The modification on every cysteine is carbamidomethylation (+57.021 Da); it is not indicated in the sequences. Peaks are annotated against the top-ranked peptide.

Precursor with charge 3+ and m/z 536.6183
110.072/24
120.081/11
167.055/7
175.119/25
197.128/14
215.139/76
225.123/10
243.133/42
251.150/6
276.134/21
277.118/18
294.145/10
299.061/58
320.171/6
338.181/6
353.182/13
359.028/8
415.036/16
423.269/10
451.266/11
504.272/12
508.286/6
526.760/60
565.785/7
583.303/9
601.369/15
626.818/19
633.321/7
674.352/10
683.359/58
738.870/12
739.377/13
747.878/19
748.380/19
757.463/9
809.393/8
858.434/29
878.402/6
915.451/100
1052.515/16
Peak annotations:
y8	915.451
a2	215.139
y9(2+)	526.760
y12(2+)	683.359
b2	243.133
y7	858.434
y1	175.119
Imm-H	110.072
y11(2+)	626.818
y13(2+) iso1	748.380
y13(2+)	747.878
y9	1052.515
y13-17(2+)	739.377
y4	504.272
y13-18(2+)	738.870
int(LSLH)	451.266
b2-18	225.123
y12-18(2+)	674.352
y10(2+)	583.303
y5	633.321
int(LH)	251.150
int(SLH-18)	320.171
int(SLH)	338.181
Ranked matches:
* LELSLHGPQETLDR, 99%
Mods: none
Molecular formula: C69H114N20O24
Theoretical neutral mass: 1606.8315 Da
Error: +1.0 ppm
Backbone bonds with an ion: 10 of 13
Protein: Malonyl-CoA-acyl carrier protein transacylase, mitochondrial (MCAT, Q8IVS2)
Location: 103-116
Organism: Homo sapiens
Residues the ladder does not order: P8-Q9, T11-D13

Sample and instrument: The sample under study is from Homo sapiens. Peptides were fragmented with HCD.